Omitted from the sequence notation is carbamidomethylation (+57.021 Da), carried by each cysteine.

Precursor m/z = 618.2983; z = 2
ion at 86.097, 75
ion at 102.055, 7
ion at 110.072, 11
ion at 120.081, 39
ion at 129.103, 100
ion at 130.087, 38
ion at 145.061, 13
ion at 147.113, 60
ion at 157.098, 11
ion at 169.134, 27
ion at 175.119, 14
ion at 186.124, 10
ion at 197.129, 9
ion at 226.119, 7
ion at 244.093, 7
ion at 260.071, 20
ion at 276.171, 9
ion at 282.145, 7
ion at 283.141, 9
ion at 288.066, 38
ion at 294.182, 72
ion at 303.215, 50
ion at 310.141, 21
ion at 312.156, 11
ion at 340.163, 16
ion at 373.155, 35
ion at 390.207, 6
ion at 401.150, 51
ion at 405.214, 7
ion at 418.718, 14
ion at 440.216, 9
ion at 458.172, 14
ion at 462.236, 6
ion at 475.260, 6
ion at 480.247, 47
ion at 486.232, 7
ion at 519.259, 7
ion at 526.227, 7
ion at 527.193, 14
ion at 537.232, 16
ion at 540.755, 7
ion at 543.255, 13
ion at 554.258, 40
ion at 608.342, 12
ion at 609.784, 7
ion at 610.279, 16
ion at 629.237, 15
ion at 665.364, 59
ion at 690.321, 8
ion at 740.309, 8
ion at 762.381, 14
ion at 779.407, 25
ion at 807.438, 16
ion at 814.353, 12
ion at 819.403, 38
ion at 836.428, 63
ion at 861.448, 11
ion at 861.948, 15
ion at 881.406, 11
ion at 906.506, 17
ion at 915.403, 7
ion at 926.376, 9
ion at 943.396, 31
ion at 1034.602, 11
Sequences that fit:
* KFT[Phospho]KNENFK (confident)
PTMs: phosphorylation on T3 | Elemental formula: C53H83N14O18P | Mass error: +5.9 ppm | Intensity explained: 30% | Order not shown by the fragments: K1-F2, K4-N7
Ion assignments: Imm-E 102.055 | Imm-F 120.081 | y1-H2O 129.103 | y1-NH3 130.087 | y1 147.113 | b2 276.171 | y2 294.182 | y6++ 390.207 | int KNEN 486.232 | y4-H2O 519.259 | precursor-NH3++ 609.784 | y6-NH3 762.381 | y6 779.407 | y7-NH3 943.396

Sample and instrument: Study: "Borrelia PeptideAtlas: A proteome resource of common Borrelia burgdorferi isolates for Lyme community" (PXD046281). This one is from Borreliella burgdorferi. Sample conditions: run type: fraction series; strain: B31-5A4; extract: total proteome, high pH reversed-phase fractionation; fraction: fraction 13.